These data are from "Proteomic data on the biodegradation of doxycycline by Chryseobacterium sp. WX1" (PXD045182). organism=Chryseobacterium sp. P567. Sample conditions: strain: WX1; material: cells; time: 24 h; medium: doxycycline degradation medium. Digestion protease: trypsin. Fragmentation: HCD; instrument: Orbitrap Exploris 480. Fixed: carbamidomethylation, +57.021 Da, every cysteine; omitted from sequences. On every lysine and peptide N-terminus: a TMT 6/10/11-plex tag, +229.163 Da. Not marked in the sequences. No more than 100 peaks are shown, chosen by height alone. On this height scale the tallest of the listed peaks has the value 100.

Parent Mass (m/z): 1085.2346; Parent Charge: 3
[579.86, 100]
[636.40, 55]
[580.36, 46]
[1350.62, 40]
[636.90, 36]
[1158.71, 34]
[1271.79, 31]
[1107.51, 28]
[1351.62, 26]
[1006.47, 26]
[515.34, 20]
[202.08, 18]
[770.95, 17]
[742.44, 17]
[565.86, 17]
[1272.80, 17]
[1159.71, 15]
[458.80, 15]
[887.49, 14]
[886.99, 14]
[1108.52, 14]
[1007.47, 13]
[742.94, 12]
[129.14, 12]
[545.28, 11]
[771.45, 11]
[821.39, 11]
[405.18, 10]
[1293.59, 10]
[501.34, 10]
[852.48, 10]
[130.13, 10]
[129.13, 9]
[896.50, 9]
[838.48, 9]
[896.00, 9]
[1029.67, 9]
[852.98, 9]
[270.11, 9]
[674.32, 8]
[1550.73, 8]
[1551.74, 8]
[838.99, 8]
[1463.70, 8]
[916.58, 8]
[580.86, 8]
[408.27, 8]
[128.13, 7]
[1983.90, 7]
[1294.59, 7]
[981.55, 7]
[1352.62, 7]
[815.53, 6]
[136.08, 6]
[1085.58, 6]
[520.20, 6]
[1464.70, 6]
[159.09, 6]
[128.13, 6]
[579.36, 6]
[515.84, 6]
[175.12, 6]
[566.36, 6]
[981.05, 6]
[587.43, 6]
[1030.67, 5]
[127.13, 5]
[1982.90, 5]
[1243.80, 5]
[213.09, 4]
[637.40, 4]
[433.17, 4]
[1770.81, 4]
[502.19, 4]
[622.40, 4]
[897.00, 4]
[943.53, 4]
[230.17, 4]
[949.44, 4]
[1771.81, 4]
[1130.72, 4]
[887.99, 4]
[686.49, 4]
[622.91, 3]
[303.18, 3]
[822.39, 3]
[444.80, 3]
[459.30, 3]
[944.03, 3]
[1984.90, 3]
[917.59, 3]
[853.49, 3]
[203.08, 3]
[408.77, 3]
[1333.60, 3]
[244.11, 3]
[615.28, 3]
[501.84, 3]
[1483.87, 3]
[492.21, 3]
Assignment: KVETIELPDGYSIGWTGQFENQQR (prob. 0.99)
Calculated monoisotopic mass: 3252.6821 Da
Share of listed intensity explained: 90%
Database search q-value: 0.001
Source protein: Efflux RND transporter permease subunit (EU348_02275, A0A411DI43)
Residues: 840-863
Neutral mass: 3252.682 Da
Stretches of unproven order: P8-D9, N21-Q22
Marked peaks: 127.13 is tag reporter, 128.13 is tag reporter, 128.13 is tag reporter, 129.13 is tag reporter, 129.14 is tag reporter, 130.13 is tag reporter, 136.08 is immonium Y, 159.09 is immonium W, 175.12 is y1, 213.09 is int. PD, 230.17 is intact tag, 244.11 is int. GW, 270.11 is int. PDG, 303.18 is y2, 405.18 is int. QFE, 408.27 is b3++, 408.77 is b3++ M+1, 433.17 is int. PDGY, 458.80 is b4++, 459.30 is b4++ M+1, 515.34 is b5++, 515.84 is b5++ M+1, 520.20 is int. PDGYS, 545.28 is y4, 579.86 is b6++, 580.36 is b6++ M+1, 580.86 is b6++ M+2, 587.43 is b1, 636.40 is b7++, 636.90 is b7++ M+1, 637.40 is b7++ M+2, 674.32 is y5, 686.49 is b2, 742.44 is b9++, 742.94 is b9++ M+1, 770.95 is b10++, 771.45 is b10++ M+1, 815.53 is b3, 821.39 is y6, 822.39 is y6 M+1, 852.48 is b11++, 852.98 is b11++ M+1, 853.49 is b11++ M+2, 886.99 is b12-H2O++, 887.49 is b12-H2O++ M+1, 887.99 is b12-H2O++ M+2, 896.00 is b12++, 896.50 is b12++ M+1, 897.00 is b12++ M+2, 916.58 is b4, 917.59 is b4 M+1, 943.53 is b13-H2O++, 944.03 is b13-H2O++ M+1, 949.44 is y7, 981.05 is b14++, 981.55 is b14++ M+1, 1006.47 is y8, 1007.47 is y8 M+1, 1029.67 is b5, 1030.67 is b5 M+1, 1107.51 is y9, 1108.52 is y9 M+1, 1130.72 is a6, 1158.71 is b6, 1159.71 is b6 M+1, 1243.80 is a7, 1271.79 is b7, 1272.80 is b7 M+1, 1293.59 is y10, 1294.59 is y10 M+1, 1333.60 is y11-NH3, 1350.62 is y11, 1351.62 is y11 M+1, 1352.62 is y11 M+2, 1463.70 is y12, 1464.70 is y12 M+1, 1483.87 is b9, 1550.73 is y13, 1551.74 is y13 M+1, 1770.81 is y15, 1771.81 is y15 M+1, 1982.90 is y17, 1983.90 is y17 M+1, 1984.90 is y17 M+2